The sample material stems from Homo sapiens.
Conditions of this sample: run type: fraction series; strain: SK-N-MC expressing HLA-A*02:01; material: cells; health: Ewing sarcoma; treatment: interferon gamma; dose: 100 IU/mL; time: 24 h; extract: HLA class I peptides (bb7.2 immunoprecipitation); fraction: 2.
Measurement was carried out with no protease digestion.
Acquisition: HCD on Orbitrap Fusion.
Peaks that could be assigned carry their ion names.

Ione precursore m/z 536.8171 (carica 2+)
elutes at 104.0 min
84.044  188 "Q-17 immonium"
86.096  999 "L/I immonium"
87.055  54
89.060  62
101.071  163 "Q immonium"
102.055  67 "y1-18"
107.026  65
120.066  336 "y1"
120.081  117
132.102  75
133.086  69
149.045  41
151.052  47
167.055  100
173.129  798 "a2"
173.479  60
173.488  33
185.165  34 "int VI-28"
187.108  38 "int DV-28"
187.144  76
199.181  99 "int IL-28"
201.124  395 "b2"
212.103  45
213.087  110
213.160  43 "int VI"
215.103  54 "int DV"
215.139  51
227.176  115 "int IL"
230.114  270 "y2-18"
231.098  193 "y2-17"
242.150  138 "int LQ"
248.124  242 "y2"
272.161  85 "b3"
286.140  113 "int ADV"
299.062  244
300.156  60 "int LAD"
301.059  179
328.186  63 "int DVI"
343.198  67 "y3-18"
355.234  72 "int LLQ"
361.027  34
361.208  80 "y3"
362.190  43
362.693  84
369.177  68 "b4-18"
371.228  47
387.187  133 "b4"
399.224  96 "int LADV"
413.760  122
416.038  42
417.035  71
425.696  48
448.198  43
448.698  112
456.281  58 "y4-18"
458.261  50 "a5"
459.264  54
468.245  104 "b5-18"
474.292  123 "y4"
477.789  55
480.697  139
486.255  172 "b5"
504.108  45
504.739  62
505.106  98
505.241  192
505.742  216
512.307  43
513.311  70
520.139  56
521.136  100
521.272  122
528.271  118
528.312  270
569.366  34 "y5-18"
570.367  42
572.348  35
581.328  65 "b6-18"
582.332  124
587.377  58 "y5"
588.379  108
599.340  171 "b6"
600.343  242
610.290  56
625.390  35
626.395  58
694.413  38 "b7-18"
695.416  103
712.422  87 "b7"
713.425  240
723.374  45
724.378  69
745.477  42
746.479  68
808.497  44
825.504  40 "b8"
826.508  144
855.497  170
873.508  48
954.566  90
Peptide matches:
- SLADVILLQT (almost certain, 99%)
Mods: none
Formula: C48H85N11O16
Intensity explained: 52%
Bonds covered: 8 of 9
Source protein: Glutathione S-transferase A4 (GSTA4, O15217)
Species: Homo sapiens